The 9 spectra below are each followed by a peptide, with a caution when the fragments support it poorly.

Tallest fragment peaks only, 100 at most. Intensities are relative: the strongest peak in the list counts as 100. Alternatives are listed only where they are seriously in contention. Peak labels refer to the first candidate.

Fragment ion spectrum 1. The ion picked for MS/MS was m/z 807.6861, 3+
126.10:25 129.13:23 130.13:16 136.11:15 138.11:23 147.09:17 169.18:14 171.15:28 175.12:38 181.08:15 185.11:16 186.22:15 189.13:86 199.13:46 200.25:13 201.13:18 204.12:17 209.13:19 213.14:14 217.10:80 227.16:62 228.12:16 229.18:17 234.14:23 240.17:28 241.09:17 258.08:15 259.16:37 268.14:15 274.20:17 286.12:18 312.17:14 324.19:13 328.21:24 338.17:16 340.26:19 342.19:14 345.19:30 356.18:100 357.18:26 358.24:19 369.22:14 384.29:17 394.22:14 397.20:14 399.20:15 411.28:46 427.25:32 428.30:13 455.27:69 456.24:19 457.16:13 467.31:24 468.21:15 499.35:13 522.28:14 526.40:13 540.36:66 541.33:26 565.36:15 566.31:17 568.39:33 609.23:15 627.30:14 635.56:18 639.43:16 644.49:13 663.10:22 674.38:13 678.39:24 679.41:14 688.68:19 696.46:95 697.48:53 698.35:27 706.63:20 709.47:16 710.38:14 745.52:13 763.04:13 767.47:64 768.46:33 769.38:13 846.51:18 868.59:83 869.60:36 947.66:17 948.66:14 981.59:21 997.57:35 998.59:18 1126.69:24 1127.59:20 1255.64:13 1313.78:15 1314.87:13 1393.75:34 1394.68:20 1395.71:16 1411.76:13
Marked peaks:
175.12: y1
274.20: y2
411.28: y3
540.36: y4
639.43: y5
696.46: y6
767.47: y7
384.29: y7++
868.59: y8
997.57: y9
499.35: y9++
1126.69: y10
1255.64: y11
217.10: b2
345.19: b3
394.22: y3-NH3
522.28: y4-H2O
678.39: y6-H2O
763.04: y14-H3PO4++
199.13: b2-H2O
189.13: a2
981.59: y17-H2O++ or b9-H2O
541.33: y4 isotope
697.48: y6 isotope
768.46: y7 isotope
869.60: y8 isotope
998.59: y9 isotope
1127.59: y10 isotope
Suggested sequence: SEQPEEVLSS(+79.97)EEETAGVEHVR
Certainty: 0.70
Close rivals: SEQPEEVLS(+79.97)SEEETAGVEHVR, 0.30
Positional isomers that this scan does not fully resolve.

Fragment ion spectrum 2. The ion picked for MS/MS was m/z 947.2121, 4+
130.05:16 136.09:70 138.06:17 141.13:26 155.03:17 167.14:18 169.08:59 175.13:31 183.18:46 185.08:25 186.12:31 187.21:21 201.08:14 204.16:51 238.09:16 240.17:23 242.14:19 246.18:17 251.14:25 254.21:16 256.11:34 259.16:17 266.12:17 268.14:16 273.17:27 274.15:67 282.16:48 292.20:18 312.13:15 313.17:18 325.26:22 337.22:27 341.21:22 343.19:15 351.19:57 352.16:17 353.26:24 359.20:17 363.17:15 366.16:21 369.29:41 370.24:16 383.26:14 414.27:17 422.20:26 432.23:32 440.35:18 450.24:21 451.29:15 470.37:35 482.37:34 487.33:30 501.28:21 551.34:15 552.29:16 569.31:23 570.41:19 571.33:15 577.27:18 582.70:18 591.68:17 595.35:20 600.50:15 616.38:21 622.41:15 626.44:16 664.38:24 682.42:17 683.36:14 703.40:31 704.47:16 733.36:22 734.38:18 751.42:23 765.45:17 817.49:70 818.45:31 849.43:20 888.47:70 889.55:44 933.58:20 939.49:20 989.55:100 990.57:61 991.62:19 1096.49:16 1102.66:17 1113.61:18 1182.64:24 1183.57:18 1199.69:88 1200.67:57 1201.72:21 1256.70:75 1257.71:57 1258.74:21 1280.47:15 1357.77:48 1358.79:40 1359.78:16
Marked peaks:
175.13: y1
246.18: y2
359.20: y3
487.33: y4
616.38: y5
703.40: y6
817.49: y7
888.47: y8
989.55: y9
1102.66: y10
1199.69: y11
600.50: y11++
1256.70: y12
1357.77: y13
274.15: b3
432.23: b5
595.35: b6
682.42: b7
849.43: b8
341.21: y3-H2O
1182.64: y11-NH3
185.08: b2-H2O
313.17: b4-H2O
414.27: b5-H2O
577.27: b6-H2O
751.42: b8-H3PO4
136.09: imm. Y
704.47: y6 isotope
818.45: y7 isotope
889.55: y8 isotope
990.57: y9 isotope
1183.57: y11-NH3 isotope
1200.67: y11 isotope
1257.71: y12 isotope
1358.79: y13 isotope
Suggested sequence: TTAGTYSS(+79.97)PPPASYSTLQAPALSVTGPITANSEQIAR
Certainty: 0.35
Close rivals: TTAGTYSSPPPASYSTLQAPALS(+79.97)VTGPITANSEQIAR, 0.25; TTAGTYSSPPPASYS(+79.97)TLQAPALSVTGPITANSEQIAR, 0.10; TTAGTYSSPPPASYST(+79.97)LQAPALSVTGPITANSEQIAR, 0.10
Positional isomers that this scan does not fully resolve.

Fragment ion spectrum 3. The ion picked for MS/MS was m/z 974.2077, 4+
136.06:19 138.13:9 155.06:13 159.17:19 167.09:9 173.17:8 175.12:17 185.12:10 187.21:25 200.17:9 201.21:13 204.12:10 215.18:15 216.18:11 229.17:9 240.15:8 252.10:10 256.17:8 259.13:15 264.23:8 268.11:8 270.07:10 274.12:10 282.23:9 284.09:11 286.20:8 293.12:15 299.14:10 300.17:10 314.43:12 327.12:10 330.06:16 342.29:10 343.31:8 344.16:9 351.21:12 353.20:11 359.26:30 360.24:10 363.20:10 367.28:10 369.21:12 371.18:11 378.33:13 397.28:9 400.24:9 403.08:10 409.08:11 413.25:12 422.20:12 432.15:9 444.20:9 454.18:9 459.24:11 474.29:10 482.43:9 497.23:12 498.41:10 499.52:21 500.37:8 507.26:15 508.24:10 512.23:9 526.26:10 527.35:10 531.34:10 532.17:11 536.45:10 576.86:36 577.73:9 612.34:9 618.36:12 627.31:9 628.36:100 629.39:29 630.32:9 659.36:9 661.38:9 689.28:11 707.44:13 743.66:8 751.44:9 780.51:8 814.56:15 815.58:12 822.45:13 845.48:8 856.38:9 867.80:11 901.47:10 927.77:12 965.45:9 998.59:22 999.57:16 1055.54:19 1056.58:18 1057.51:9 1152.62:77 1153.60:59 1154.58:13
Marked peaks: -
Suggested sequence: none found

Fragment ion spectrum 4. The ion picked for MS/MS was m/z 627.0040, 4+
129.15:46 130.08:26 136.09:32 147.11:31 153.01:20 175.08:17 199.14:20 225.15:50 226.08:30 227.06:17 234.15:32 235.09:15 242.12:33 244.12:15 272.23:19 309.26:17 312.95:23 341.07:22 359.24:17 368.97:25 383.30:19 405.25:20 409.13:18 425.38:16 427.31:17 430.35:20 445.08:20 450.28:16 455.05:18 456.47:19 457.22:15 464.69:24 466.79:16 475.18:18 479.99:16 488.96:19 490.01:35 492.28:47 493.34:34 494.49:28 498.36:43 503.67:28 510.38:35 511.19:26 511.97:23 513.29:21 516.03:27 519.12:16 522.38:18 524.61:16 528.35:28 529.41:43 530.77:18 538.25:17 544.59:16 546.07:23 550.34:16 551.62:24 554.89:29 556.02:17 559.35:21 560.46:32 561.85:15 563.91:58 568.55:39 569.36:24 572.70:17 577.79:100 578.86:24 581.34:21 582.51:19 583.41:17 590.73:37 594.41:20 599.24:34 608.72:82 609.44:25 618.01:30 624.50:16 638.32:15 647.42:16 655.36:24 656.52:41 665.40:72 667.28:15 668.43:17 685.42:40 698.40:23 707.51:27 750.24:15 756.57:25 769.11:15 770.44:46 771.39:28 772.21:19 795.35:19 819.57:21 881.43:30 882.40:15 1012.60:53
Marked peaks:
147.11: y1
234.15: y2
405.25: y4
492.28: y5
655.36: y6
770.44: y7
225.15: b2
309.26: b6++
522.38: b10++
572.70: b11++
608.72: b12++
665.40: b13++
129.15: y1-H2O
638.32: y6-NH3
881.43: y8-NH3
563.91: b11-H2O++
819.57: b16-H3PO4++
136.09: imm. Y
771.39: y7 isotope
882.40: y8-NH3 isotope
Suggested sequence: HSGFSTSDHSTANT(+79.97)PQDYSGNSK
Certainty: 0.70
Close rivals: HSGFSTSDHS(+79.97)TANTPQDYSGNSK, 0.05
Positional isomers that this scan does not fully resolve.

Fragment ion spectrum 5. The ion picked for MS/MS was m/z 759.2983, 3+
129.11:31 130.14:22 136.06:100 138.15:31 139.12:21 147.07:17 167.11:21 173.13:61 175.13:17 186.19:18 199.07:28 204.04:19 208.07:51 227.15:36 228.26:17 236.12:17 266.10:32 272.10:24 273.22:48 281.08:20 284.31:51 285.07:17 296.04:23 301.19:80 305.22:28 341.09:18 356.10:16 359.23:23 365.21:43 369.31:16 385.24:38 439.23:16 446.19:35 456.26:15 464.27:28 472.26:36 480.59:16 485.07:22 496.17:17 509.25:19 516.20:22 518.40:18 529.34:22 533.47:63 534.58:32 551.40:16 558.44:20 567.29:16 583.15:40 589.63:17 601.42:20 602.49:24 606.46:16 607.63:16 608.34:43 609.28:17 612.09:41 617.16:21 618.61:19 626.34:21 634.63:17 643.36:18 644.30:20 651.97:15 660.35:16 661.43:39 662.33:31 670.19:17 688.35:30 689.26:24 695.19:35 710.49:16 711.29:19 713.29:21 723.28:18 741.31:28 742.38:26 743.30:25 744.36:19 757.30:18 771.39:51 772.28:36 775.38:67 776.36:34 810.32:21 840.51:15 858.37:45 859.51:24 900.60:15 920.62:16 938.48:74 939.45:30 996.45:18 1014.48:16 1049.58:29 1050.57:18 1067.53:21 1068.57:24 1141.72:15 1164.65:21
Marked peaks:
147.07: y1
284.31: y2
385.24: y3
472.26: y4
601.42: y5
688.35: y6
775.38: y7
938.48: y8
1067.53: y9
1164.65: y10
583.15: y10++
301.19: b2
464.27: b3
608.34: b5
771.39: b6
858.37: b7
129.11: y1-H2O
446.19: b3-H2O
1014.48: b9-H3PO4
273.22: a2
136.06: imm. Y
609.28: b5 isotope
776.36: y7 isotope
859.51: b7 isotope
939.45: y8 isotope
Suggested sequence: HYYSGYSSS(+79.97)PEYSSESTHK
Certainty: 0.60
Close rivals: HYYSGYSS(+79.97)SPEYSSESTHK, 0.30
Positional isomers that this scan does not fully resolve.

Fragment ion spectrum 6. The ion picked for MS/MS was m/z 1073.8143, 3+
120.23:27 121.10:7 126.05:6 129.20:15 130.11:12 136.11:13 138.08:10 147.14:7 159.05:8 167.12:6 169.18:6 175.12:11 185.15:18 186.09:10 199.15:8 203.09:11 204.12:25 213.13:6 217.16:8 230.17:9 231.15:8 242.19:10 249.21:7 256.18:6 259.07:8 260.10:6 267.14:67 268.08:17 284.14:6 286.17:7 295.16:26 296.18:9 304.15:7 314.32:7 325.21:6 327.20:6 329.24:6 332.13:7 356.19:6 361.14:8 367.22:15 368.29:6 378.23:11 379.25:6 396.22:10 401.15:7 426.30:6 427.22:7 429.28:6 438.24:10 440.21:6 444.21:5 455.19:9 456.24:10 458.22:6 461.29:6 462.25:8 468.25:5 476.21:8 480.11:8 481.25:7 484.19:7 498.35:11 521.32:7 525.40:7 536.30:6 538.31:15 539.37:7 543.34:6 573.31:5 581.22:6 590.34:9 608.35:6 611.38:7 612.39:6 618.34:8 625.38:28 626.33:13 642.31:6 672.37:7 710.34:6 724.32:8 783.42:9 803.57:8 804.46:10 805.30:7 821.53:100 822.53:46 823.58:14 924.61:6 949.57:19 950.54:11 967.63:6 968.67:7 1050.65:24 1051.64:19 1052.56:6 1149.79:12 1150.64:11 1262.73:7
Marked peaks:
147.14: y1
204.12: y2
367.22: y3
538.31: y5
625.38: y6
724.32: y7
821.53: y8
949.57: y9
1050.65: y10
1149.79: y11
1262.73: y12
295.16: b2
396.22: b3
129.20: y1-H2O
608.35: y6-NH3
804.46: y8-NH3
967.63: y19-H3PO4++
378.23: b3-H2O
536.30: b5-H2O
267.14: a2
120.23: imm. F
136.11: imm. Y
539.37: y5 isotope
626.33: y6 isotope
822.53: y8 isotope
950.54: y9 isotope
1051.64: y10 isotope
1150.64: y11 isotope
Suggested sequence: FFTTGSDSESESSLS(+79.97)GEELVTKPVSGNYGK
Certainty: 0.50
Close rivals: FFTTGS(+79.97)DSESESSLSGEELVTKPVSGNYGK, 0.10; FFTTGSDSESESS(+79.97)LSGEELVTKPVSGNYGK, 0.10; FFTTGSDSESES(+79.97)SLSGEELVTKPVSGNYGK, 0.10
Positional isomers that this scan does not fully resolve.

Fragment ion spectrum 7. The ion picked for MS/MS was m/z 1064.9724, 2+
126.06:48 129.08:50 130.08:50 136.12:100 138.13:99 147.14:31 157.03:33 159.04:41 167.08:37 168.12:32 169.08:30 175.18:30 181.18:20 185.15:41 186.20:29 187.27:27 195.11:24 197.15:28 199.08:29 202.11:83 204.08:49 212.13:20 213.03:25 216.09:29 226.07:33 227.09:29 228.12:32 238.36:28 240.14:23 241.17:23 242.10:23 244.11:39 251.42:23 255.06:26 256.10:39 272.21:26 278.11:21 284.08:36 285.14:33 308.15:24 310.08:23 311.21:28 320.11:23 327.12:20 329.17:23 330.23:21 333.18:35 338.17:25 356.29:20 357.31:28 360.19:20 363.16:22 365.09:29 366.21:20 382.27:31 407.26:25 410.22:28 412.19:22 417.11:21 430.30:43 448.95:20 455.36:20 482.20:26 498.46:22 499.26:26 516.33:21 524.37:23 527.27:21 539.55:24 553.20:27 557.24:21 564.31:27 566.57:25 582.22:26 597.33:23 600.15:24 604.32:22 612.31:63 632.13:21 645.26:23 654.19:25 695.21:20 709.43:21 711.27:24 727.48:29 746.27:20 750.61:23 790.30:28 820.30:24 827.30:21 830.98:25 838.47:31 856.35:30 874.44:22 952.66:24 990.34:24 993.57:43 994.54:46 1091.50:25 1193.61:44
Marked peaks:
147.14: y1
333.18: y2
430.30: y3
597.33: y4
1091.50: y8
202.11: b2
365.09: b3
129.08: y1-H2O
412.19: y3-H2O
499.26: y4-H3PO4
612.31: y5-H3PO4
727.48: y6-H3PO4
856.35: y7-H3PO4
993.57: y8-H3PO4
1193.61: y10-H3PO4
185.15: b2-NH3
820.30: b8-NH3
136.12: imm. Y
159.04: imm. W
Suggested sequence: SNYSGSQLSLHEDLS(+79.97)PWK picked at isotope +1
Certainty: 0.98
Formula: C90H135N24O34P
Intensity explained: 26%
Cleavages seen: 7 of 17

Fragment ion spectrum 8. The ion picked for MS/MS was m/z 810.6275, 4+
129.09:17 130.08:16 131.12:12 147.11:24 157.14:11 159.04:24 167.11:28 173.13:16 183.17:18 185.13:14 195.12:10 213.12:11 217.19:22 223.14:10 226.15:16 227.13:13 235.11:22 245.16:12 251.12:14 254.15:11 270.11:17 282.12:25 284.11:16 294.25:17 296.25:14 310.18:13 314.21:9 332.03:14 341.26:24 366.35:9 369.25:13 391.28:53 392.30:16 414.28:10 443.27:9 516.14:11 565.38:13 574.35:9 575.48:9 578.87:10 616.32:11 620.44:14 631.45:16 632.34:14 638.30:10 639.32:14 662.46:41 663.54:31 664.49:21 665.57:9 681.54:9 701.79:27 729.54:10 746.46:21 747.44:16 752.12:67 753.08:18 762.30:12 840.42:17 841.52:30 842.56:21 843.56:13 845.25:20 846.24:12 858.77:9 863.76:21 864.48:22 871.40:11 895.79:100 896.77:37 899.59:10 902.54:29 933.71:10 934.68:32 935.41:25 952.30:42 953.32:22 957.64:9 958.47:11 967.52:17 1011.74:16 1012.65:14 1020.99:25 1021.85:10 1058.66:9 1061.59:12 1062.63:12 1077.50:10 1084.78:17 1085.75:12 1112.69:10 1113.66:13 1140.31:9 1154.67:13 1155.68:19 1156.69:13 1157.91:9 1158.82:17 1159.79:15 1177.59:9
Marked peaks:
147.11: y1
294.25: y2
391.28: y3
1061.59: y10
752.12: y14++
845.25: y16++
895.79: y17++
952.30: y18++
1158.82: y21++
934.68: y26+++
159.04: b2
254.15: b3-H2O
341.26: b4-H3PO4
620.44: b12-H3PO4++
392.30: y3 isotope
Suggested sequence: ASLS(+79.97)PDASDFEHITADTPSRPLSATSNPFK
Certainty: 0.85
Close rivals: ASLSPDAS(+79.97)DFEHITADTPSRPLSATSNPFK, 0.10
Positional isomers that this scan does not fully resolve.
Formula: C137H212N37O52P
Intensity explained: 27%
Cleavages seen: 11 of 29

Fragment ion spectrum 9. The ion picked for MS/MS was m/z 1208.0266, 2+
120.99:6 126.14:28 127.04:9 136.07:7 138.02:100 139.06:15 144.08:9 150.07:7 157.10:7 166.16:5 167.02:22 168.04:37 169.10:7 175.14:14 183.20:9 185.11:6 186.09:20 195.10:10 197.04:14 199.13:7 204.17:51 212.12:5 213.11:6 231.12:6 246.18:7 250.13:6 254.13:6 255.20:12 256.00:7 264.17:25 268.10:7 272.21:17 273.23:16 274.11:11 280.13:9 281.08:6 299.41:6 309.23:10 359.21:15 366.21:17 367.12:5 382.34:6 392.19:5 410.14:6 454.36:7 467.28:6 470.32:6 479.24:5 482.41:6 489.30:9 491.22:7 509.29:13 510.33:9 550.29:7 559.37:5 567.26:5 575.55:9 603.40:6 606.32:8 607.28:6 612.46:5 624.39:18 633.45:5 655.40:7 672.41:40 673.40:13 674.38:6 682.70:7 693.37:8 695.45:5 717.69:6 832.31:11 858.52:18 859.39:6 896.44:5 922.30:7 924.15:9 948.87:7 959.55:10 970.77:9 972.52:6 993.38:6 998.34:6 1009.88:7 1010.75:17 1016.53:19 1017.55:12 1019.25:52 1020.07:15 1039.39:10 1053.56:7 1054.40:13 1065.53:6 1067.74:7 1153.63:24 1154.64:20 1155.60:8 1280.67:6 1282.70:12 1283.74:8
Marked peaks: -
Suggested sequence: no reliable match

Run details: This sample is of Mus musculus origin. Instrument = Orbitrap Fusion Lumos. Expect fragment mass errors of up to 0.5 m/z.